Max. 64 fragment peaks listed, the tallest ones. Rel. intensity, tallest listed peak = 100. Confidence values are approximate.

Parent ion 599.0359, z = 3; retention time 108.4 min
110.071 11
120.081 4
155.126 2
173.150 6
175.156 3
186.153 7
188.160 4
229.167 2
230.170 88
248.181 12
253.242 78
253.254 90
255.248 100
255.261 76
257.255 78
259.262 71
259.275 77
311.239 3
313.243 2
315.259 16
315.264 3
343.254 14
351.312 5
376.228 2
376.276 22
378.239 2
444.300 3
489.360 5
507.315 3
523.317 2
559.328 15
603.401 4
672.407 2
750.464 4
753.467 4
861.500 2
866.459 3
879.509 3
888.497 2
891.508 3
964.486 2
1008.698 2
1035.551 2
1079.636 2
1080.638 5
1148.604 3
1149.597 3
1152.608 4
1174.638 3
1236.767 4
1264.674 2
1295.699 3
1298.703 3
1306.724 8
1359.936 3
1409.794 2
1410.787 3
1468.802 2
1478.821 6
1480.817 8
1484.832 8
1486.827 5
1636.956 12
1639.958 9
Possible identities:
1. [TMT6plex]-ITDK[TMT6plex]EFNIK[TMT6plex] - 90%
Modifications: a TMT 6/10/11-plex tag on the N-terminus, a TMT 6/10/11-plex tag on K4 and a TMT 6/10/11-plex tag on K9
Chemical formula: C74[13C]12H142N15[15N]3O22
Calculated mass: 1794.0860 Da
Bond coverage: 8 of 8
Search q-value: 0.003
Organism: Mytilus galloprovincialis
Measured neutral mass: 1794.086 Da
Order not shown by the fragments: none
Fragment annotation: 120.081: imm(F), 230.170: cleaved tag, 315.259: a1, 343.254: b1, 376.276: y1, 444.300: b2, 489.360: y2, 523.317: b5++, 559.328: b3, 603.401: y3, 750.464: y4, 861.500: y5-H2O, 879.509: y5, 1236.767: y6, 1306.724: b7

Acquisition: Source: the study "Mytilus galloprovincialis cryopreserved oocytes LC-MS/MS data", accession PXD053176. The sample was prepared from Mytilus galloprovincialis. Protease used: trypsin. Instrument | LTQ Orbitrap Elite.